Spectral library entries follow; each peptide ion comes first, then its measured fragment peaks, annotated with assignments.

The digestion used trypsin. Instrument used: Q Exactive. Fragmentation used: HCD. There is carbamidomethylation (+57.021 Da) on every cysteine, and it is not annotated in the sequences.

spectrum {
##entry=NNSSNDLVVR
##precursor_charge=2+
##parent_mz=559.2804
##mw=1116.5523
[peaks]
101.0707 (I=31)
105.0656 (I=65)
110.0711 (I=19)
116.0701 (I=9)
129.0653 (I=13)
129.1016 (I=52)
130.0859 (I=25)
136.0750 (I=13)
142.0602 (I=12)
143.0807 (I=10)
147.1120 (I=61)
157.0596 (I=9)
167.0447 (I=16)
173.1276 (I=23)
175.1179 (I=88) y1
181.0593 (I=31)
183.1120 (I=11)
184.0707 (I=43)
185.1644 (I=11)
195.0391 (I=33)
198.0869 (I=11)
199.0689 (I=11)
200.1022 (I=13)
201.1223 (I=24)
212.0657 (I=53) b2-NH3
216.0964 (I=76)
226.1176 (I=11)
229.0922 (I=52) b2
242.1859 (I=16)
254.0764 (I=9)
260.1948 (I=81)
274.1855 (I=49) y2
282.0702 (I=17)
282.1790 (I=100)
285.1551 (I=14)
299.0963 (I=12) b3-NH3
300.1575 (I=10)
300.1896 (I=63)
325.1497 (I=9)
344.1534 (I=12)
347.2264 (I=20)
359.2654 (I=26)
373.2521 (I=36) y3
385.2771 (I=13)
413.2737 (I=10)
418.2625 (I=18)
427.2237 (I=10)
442.2519 (I=10)
442.7523 (I=13)
446.2957 (I=11)
486.3365 (I=54) y4
489.3005 (I=14)
533.7482 (I=11)
541.3651 (I=10)
601.3620 (I=22) y5
624.3044 (I=9)
631.3736 (I=24)
702.4122 (I=28)
715.4094 (I=31) y6
773.4462 (I=27)
802.4356 (I=54) y7
884.4699 (I=15)
889.4695 (I=61) y8
902.5007 (I=13)
}
Probability correct: 0.99